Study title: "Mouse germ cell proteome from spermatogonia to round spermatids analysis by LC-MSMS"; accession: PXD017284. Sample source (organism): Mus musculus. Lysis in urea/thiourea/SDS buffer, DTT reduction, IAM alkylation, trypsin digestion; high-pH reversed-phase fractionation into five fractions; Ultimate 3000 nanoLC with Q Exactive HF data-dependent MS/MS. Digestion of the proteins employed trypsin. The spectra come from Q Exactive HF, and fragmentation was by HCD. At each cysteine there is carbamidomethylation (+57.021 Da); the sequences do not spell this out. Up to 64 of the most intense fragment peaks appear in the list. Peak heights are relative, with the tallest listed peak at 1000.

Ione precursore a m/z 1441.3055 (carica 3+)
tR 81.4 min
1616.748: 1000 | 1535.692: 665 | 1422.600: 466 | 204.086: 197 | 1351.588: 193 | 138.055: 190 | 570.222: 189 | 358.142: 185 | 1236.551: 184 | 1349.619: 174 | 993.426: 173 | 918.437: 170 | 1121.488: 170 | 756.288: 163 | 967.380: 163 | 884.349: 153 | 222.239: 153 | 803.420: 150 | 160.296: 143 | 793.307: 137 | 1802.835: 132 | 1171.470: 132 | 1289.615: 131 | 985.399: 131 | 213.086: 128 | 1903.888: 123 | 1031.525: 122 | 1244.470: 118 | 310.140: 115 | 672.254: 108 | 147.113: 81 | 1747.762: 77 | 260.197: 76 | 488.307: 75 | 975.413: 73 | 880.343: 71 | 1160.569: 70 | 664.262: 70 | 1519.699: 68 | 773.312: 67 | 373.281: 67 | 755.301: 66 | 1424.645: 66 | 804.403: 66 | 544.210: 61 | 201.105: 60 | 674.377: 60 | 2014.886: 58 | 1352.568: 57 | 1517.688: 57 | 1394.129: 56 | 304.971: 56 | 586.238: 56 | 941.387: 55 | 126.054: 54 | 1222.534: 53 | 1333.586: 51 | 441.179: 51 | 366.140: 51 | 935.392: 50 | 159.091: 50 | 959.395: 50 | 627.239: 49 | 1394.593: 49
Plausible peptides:
#1 ADPDHQESLQTEAIPDPMEGEQTWPTEEELDEADDLLK (confident, 99%)
Mods: none
Elemental formula: C183H277N45O74S
Calculated mass: 4320.9016 Da
Mass error: -1.6 ppm
Share of listed intensity explained: 66%
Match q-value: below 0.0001
Source protein: Pre-rRNA-processing protein TSR1 homolog (Tsr1, Q5SWD9)
Species: Mus musculus
Neutral mass: 4320.895 Da
Order taken from the database: A1-Q6, P15-D16, P17-Q22, T26-E27, A33-D34
Peaks accounted for:
- y14, 1616.748
- b14, 1535.692
- b13, 1422.600
- b12, 1351.588
- int. PDPME, 570.222
- int. PME, 358.142
- b9, 993.426
- y8, 918.437
- b10, 1121.488
- y7, 803.420
- b7, 793.307
- y15, 1802.835
- y11, 1289.615
- int. DP, 213.086
- y16, 1903.888
- y9, 1031.525
- int. PDP, 310.140
- y1, 147.113
- b16, 1747.762
- y2, 260.197
- y4, 488.307
- b9-H2O, 975.413
- b8, 880.343
- y10, 1160.569
- b6, 664.262
- y13, 1519.699
- y3, 373.281
- int. PMEGE, 544.210
- y6, 674.377
- y17-NH3, 2014.886
- b14-H2O, 1517.688
- y24++, 1394.129
- int. PTEEE, 586.238
- b11, 1222.534
- b12-H2O, 1333.586
- int. PDPM, 441.179
- W immonium, 159.091